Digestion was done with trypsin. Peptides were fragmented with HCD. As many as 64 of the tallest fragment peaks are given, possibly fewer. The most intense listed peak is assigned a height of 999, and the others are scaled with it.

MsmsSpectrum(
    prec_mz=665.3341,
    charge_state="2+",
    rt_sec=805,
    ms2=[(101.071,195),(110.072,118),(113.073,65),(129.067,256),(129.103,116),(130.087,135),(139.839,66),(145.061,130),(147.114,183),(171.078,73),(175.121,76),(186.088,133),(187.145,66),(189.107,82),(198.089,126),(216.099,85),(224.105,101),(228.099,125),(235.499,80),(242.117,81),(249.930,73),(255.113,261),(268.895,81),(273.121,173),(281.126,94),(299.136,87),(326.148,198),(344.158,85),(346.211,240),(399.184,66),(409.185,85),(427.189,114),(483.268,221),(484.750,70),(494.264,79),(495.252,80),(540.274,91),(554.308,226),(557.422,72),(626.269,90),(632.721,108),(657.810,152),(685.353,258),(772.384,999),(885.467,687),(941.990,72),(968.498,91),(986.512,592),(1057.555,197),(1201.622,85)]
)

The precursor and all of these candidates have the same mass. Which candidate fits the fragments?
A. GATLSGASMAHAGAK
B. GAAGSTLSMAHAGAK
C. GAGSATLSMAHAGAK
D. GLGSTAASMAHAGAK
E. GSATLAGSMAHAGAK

Candidate C.

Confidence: 99%
Peak assignments: 147.114 [y1], 346.211 [y4], 483.268 [y5], 554.308 [y6], 685.353 [y7], 772.384 [y8], 885.467 [y9], 986.512 [y10], 1057.555 [y11], 1201.622 [y13], 129.067 [b2], 186.088 [b3], 273.121 [b4], 344.158 [b5], 129.103 [y1-H2O], 130.087 [y1-NH3], 968.498 [y10-H2O], 484.750 [y10-H2O++], 255.113 [b4-H2O], 326.148 [b5-H2O], 101.071 [a2], 145.061 [int GS], 198.089 [int AGS-H2O], 216.099 [int AGS], 110.072 [imm H]